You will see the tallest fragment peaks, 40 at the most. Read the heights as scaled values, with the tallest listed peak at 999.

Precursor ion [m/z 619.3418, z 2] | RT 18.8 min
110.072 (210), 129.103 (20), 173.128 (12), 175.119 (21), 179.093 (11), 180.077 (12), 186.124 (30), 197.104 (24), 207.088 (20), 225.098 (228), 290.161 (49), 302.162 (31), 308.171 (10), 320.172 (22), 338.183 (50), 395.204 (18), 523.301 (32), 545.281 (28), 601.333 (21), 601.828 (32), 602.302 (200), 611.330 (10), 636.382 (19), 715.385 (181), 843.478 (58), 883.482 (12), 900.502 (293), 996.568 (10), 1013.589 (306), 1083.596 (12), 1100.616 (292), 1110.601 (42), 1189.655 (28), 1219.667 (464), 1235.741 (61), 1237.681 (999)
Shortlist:
#1 HSIGKIGGAQNR | very high
PTMs: none
Molecular formula: C51H88N20O16
Calculated monoisotopic mass: 1236.6687 Da
Error: +0.3 ppm
Intensity explained: 79%
Bonds covered: 8 of 11
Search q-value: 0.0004
Organism: Homo sapiens
Order taken from the database: G8-N11
What each peak is: 110.072 imm H, 175.119 y1, 186.124 internal GK, 197.104 a2, 207.088 b2-H2O, 225.098 b2, 320.172 b3-H2O, 338.183 b3, 395.204 b4, 523.301 b5, 545.281 y5, 602.302 y6, 636.382 b6, 715.385 y7, 843.478 y8, 883.482 y9-NH3, 900.502 y9, 996.568 y10-NH3, 1013.589 y10, 1083.596 y11-NH3, 1100.616 y11, 1237.681 p

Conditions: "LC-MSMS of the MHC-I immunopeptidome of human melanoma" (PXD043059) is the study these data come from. The biological source of the sample is Homo sapiens. These peptides were analyzed without prior protease digestion. Note that the instrument was orbitrap.